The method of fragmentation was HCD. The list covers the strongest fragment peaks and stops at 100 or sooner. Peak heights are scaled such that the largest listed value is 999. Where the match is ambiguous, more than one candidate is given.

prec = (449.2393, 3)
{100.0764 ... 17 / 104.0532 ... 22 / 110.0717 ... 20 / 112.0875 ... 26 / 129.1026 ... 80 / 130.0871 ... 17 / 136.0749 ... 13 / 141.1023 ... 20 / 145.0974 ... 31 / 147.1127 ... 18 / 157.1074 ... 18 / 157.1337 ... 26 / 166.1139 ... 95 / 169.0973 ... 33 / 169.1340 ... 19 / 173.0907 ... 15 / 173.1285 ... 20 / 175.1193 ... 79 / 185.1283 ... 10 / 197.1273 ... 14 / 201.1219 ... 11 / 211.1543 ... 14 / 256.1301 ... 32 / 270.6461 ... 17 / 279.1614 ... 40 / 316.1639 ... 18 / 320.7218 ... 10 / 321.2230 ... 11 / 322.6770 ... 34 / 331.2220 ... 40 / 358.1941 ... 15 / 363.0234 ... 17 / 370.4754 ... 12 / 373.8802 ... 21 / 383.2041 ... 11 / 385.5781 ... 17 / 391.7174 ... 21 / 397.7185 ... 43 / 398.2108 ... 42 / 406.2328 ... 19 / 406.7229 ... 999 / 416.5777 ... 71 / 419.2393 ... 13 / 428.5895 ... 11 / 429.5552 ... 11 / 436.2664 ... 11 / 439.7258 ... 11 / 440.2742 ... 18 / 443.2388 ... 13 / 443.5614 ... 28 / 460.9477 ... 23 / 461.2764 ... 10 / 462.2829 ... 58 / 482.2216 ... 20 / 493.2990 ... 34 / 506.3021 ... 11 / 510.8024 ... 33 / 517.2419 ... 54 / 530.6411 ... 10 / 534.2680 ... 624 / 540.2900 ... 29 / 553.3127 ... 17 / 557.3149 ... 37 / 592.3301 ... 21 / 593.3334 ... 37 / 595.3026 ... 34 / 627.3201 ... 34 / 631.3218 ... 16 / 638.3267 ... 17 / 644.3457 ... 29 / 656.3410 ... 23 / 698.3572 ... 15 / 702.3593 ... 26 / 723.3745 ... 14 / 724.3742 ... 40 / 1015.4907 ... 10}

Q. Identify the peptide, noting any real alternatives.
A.
1. RVYDPASPQ[+0.9840]RR | 99%

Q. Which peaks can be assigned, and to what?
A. 112.0875 [R-NH3 immonium]; 136.0749 [Y immonium]; 141.1023 [internal PA-CO]; 157.1074 [y1-H2O]; 166.1139 [y2²⁺]; 169.0973 [internal PA]; 175.1193 [y1]; 201.1219 [b3-H2O²⁺]; 256.1301 [internal PAS]; 270.6461 [y4-NH3²⁺]; 279.1614 [y4²⁺]; 316.1639 [b5²⁺]; 322.6770 [y5²⁺]; 331.2220 [y2]; 358.1941 [y6²⁺]; 383.2041 [internal PQ[+0.9840]R]; 397.7185 [y7-H2O²⁺]; 398.2108 [y7-NH3²⁺]; 406.7229 [y7²⁺]; 419.2393 [b3]; 443.2388 [parent-H2O³⁺]; 443.5614 [parent-NH3³⁺]; 482.2216 [internal PASPQ[+0.9840]]; 517.2419 [b4-NH3]; 534.2680 [b4]; 540.2900 [y4-NH3]; 557.3149 [y4]; 595.3026 [y10²⁺]; 627.3201 [y5-NH3]; 631.3218 [b5]; 638.3267 [internal PASPQ[+0.9840]R]; 644.3457 [y5]; 698.3572 [y6-NH3]; 702.3593 [b6]; 1015.4907 [b9]

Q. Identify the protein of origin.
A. WD repeat-containing protein 74 (WDR74, Q6RFH5), residues 208 to 218.

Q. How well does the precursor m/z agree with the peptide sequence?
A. The expected m/z is 449.2372, making the error +4.6 ppm.

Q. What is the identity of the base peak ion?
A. The ion y7²⁺ gives the peak at m/z 406.7229; it corresponds to the last 7 residues (PASPQRR), charge 2+.